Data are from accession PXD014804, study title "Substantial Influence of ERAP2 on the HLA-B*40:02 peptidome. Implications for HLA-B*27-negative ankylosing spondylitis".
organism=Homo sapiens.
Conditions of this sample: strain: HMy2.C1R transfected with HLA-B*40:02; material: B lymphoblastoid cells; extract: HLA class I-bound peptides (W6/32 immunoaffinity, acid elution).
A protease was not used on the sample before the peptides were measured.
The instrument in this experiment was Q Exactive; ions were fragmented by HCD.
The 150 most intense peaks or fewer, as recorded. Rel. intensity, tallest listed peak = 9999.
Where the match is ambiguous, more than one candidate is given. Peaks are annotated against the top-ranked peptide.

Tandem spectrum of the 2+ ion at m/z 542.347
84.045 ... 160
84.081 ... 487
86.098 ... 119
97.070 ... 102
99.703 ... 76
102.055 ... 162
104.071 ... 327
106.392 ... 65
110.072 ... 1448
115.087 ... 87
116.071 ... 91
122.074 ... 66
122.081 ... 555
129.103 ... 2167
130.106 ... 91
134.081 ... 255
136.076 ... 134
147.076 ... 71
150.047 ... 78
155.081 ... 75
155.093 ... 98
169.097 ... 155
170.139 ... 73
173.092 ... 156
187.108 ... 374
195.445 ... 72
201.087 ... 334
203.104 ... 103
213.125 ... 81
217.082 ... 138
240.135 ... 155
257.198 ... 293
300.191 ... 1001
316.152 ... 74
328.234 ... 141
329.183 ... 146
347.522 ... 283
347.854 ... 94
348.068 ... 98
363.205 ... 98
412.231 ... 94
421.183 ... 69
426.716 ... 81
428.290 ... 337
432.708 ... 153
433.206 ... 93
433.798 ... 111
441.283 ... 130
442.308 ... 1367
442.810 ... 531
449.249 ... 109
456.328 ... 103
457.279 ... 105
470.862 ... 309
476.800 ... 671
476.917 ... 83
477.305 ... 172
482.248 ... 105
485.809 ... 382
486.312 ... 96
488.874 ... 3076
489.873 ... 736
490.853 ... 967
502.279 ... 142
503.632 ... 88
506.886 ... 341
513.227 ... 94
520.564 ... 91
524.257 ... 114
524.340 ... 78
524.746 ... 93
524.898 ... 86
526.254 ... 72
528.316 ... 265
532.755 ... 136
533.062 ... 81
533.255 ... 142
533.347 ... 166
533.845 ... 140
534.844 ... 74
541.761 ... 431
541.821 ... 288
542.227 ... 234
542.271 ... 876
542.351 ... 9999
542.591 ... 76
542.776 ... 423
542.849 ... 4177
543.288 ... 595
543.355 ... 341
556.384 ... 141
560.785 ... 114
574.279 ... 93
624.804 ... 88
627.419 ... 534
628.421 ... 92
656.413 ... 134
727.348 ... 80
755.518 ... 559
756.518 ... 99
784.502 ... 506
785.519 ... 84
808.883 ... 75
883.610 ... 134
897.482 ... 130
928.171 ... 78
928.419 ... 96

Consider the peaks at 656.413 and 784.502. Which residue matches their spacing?
Difference 128.089, in line with lysine (K) (residue mass 128.095).

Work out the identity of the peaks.
300.19  y3
428.29  y4
556.38  y5
627.42  y6
755.52  y7
883.61  y8
442.31  y8(2+)
201.09  b2
329.18  b3
457.28  b4
528.32  b5
656.41  b6
784.50  b7
441.28  b8(2+)
476.80  b9(2+)
433.80  y8-NH3(2+)
173.09  a2
533.35  prec-H2O(2+)
542.35  prec(2+)
328.23  internal-KKA
456.33  internal-KKAK
84.05  imm E-H2O
84.08  imm K-NH3
86.10  imm L/I
102.06  imm E
442.81  y8(2+) M+1
477.31  b9(2+) M+1
533.85  prec-H2O(2+) M+1
542.85  prec(2+) M+1
543.36  prec(2+) M+2
628.42  y6 M+1
756.52  y7 M+1

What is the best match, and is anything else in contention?
AEKKAKKPAL
ID confidence: high